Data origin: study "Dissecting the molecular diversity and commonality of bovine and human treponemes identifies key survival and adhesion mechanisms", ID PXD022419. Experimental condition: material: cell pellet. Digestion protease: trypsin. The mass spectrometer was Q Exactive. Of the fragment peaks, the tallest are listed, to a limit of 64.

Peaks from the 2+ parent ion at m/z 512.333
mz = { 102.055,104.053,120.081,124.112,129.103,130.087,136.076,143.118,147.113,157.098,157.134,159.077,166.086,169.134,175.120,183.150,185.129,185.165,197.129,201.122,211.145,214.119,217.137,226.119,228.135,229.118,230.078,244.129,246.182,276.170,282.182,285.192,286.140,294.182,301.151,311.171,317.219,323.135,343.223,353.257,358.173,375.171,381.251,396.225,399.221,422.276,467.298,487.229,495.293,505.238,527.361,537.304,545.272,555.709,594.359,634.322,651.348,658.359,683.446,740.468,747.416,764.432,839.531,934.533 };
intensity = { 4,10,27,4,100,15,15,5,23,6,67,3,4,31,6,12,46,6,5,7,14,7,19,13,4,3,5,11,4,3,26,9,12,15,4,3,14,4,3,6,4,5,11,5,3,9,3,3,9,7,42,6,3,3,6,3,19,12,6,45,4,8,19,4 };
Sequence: ALVGGVPIAVK, 0.99
Elemental formula: C48H86N12O12 | Explained intensity: 54% | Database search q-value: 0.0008
Assigned peaks: y1 at 147.11; y2 at 246.18; y3 at 317.22; y5 at 527.36; y7 at 683.45; y8 at 740.47; y9 at 839.53; b2 at 185.13; b7 at 594.36; y1-H2O at 129.10; y1-NH3 at 130.09; a2 at 157.13; internal VGG at 214.12; internal PIA at 282.18; internal GGVP at 311.17; internal VPIA at 381.25